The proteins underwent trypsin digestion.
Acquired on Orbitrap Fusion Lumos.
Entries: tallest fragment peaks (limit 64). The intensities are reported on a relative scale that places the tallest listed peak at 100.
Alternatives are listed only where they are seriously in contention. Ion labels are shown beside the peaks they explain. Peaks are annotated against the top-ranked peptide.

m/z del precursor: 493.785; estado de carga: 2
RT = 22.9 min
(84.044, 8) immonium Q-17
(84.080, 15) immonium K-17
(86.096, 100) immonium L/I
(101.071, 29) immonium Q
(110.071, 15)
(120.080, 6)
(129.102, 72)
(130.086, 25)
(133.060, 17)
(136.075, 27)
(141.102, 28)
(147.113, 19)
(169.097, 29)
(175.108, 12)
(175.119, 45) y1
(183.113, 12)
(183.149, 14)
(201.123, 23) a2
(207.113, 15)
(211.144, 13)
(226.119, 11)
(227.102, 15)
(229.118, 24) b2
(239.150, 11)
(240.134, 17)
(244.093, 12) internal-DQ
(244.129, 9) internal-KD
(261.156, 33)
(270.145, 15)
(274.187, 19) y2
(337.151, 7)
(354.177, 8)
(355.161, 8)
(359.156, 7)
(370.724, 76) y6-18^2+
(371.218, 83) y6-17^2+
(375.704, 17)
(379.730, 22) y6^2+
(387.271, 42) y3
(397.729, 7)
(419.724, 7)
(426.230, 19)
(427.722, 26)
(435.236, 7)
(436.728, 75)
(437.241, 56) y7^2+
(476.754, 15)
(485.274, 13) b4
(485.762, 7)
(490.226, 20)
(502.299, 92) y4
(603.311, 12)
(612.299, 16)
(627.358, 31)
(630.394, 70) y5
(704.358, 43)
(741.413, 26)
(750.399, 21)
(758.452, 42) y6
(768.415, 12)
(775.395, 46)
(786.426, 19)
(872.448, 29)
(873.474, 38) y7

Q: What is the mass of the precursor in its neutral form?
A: Multiplying (m/z − 1.00728) by 2 gives a neutral mass of 985.555 Da.

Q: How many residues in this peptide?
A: Residues: 8.

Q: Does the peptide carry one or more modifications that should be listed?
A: No modifications to list.

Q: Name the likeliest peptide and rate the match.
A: LDQKDIVR
Estimated probability: 0.99
Runners-up: none